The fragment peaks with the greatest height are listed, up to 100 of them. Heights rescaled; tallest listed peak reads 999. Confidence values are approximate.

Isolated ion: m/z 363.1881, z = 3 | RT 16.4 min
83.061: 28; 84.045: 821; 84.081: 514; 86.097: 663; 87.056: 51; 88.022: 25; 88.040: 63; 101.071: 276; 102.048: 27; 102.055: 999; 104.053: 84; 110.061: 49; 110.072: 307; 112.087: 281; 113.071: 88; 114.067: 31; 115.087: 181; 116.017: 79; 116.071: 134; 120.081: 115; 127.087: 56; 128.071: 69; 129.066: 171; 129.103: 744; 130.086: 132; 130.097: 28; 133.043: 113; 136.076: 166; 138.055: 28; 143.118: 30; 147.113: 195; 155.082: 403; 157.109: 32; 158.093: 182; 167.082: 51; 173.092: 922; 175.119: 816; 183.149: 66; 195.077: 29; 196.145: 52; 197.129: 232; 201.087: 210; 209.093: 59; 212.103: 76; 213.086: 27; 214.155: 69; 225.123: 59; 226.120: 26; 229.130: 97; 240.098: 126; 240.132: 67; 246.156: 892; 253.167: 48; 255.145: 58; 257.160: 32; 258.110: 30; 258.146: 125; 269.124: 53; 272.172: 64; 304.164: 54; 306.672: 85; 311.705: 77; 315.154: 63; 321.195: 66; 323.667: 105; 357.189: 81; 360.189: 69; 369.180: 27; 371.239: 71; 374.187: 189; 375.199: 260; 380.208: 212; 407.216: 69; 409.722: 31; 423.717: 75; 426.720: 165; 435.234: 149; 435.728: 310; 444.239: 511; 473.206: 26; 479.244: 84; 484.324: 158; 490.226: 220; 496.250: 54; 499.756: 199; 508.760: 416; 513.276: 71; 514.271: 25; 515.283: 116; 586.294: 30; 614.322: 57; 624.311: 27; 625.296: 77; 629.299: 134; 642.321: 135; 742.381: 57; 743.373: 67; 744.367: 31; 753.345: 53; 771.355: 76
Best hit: AEQLRDEAR [near certain]
Molecular formula: C43H74N16O17
Error: +0.6 ppm
Matched intensity: 57%
Bonds covered: 8 of 8
Measured neutral mass: 1086.542 Da
Residues whose order the peaks leave open: none
Fragment annotation: 84.045 Imm-E-H2O, 86.097 Imm-L/I, 88.040 Imm-D, 101.071 Imm-Q, 102.055 Imm-E, 112.087 Imm-R-NH3, 157.109 y1-H2O, 158.093 y1-NH3, 173.092 a2, 175.119 y1, 201.087 b2, 229.130 y2-NH3, 240.098 internal-EQ-H2O, 246.156 y2, 258.110 internal-EQ, 315.154 y5-NH3++, 323.667 y5++, 357.189 y3-H2O, 375.199 y3, 380.208 y6++, 435.234 y7-H2O++, 435.728 y7-NH3++, 444.239 y7++, 490.226 y4, 499.756 y8-H2O++, 508.760 y8++, 513.276 internal-QLRD, 629.299 y5-NH3, 742.381 y6-NH3

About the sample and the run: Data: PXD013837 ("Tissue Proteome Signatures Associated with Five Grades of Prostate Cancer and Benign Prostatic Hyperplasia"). Sample origin: Homo sapiens. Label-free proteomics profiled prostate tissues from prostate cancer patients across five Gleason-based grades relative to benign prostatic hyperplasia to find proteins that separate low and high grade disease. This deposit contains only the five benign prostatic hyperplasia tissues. Radical prostatectomy tissue in RNAlater, lysed in 6 M urea/DTT, reduced, alkylated, trypsin digested, HLB SPE desalted; nanoLC C18 reversed phase, Orbitrap positive-mode data-dependent HCD, label-free. Sample details: material: prostate tissue; clinical group: benign prostatic hyperplasia. The peptides come from proteins digested with trypsin. Tandem mass spectra were obtained on Q Exactive by means of HCD fragmentation.